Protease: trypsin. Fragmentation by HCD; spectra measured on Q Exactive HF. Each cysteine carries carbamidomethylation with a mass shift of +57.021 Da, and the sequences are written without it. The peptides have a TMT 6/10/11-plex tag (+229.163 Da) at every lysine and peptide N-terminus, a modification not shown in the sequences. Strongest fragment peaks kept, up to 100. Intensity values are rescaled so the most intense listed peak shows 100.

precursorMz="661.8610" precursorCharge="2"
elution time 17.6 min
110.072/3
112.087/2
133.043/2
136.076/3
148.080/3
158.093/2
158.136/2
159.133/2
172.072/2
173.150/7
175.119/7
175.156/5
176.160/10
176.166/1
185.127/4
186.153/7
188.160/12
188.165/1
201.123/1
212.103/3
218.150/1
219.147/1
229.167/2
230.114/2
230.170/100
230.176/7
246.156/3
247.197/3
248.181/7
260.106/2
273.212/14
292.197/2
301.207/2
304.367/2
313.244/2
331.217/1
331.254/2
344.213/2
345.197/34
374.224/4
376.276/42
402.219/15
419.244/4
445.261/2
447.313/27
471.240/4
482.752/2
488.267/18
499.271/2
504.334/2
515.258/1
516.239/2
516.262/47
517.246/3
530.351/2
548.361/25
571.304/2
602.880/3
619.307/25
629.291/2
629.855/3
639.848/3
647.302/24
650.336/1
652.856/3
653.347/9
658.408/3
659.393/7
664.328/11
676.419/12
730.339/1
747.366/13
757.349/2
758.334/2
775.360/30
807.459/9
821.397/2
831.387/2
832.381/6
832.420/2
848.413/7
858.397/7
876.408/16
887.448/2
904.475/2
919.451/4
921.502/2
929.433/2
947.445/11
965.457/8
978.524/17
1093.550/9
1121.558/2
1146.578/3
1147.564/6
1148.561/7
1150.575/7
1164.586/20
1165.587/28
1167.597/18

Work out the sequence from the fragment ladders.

With a charge of 2+, the precursor at m/z 661.8610 amounts to 1321.707 Da as a neutral molecule.

y series read C-terminus first; origin at water plus a proton (19.018):
y1 376.276: +357.258 = K(+229.16)
y2 447.313: +71.037 = A
y3 548.361: +101.048 = T
y4 676.419: +128.058 = Q
y5 807.459: +131.040 = M
y6 921.502: +114.043 = N
y7 978.524: +57.022 = G
From the last y ion to the whole peptide (MH+): 344.19 = D with the terminal +229.16

b ladder, read from the N-terminal end, beginning with a proton (1.007):
b1 345.197: +344.190 = D with the terminal +229.16
b2 402.219: +57.022 = G
b3 516.262: +114.043 = N
b4 647.302: +131.040 = M
b5 775.360: +128.058 = Q
b6 876.408: +101.048 = T
b7 947.445: +71.037 = A
Subtract the last b ion from the whole peptide (MH+, less water): 357.26 = K(+229.16)

The peptide DGNMQTAK is the match, with a theoretical mass of 1321.707 Da.

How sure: near certain, 99%
Matched peaks: 172.07 internal GN; 212.10 internal QT-H2O; 230.11 internal QT; 230.17 intact tag; 260.11 internal MQ; 345.20 b1; 374.22 a2; 376.28 y1; 402.22 b2; 447.31 y2; 488.27 a3; 516.26 b3; 530.35 y3-H2O; 548.36 y3; 619.31 a4; 629.29 b4-H2O; 647.30 b4; 652.86 parent-H2O++; 653.35 parent-NH3++; 658.41 y4-H2O; 659.39 y4-NH3; 676.42 y4; 747.37 a5; 757.35 b5-H2O; 758.33 b5-NH3; 775.36 b5; 807.46 y5; 848.41 a6; 858.40 b6-H2O; 876.41 b6; 904.48 y6-NH3; 919.45 a7; 921.50 y6; 929.43 b7-H2O; 947.45 b7; 978.52 y7